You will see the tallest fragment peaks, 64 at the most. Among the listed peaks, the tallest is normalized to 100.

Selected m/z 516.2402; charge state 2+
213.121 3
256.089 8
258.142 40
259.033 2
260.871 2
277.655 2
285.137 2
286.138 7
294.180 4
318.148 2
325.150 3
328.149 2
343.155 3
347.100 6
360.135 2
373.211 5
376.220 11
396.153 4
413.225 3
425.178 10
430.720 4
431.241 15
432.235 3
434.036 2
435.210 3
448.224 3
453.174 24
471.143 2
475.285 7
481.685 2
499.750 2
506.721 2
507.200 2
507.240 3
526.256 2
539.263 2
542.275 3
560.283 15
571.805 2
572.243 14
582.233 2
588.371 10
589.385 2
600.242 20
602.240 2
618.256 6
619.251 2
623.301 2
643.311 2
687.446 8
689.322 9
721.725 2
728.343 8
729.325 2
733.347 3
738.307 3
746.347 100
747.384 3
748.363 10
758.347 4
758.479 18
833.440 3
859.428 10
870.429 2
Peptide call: (+57.02)-DLGEEHFK
Probability: 80%
Alternative assignments: D(+57.02)LGEEHFK (10%)
Protein: Albumin (ALB, P02769); Species: Bos taurus; Observed mass: 1030.466 Da
Fragment assignments, assuming the first: 258.142 [a2] | 286.138 [b2] | 294.180 [y2] | 325.150 [b3-H2O] | 343.155 [b3] | 396.153 [int. EEH] | 413.225 [y3-H2O] | 431.241 [y3] | 453.174 [int. GEEH] | 507.240 [parent-H2O++] | 542.275 [y4-H2O] | 560.283 [y4] | 689.322 [y5] | 728.343 [y6-H2O] | 729.325 [y6-NH3] | 738.307 [b6] | 746.347 [y6] | 859.428 [y7]

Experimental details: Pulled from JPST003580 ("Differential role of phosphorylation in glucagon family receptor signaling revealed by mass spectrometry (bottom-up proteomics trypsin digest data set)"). This one is from Homo sapiens. The peptides come from proteins digested with trypsin.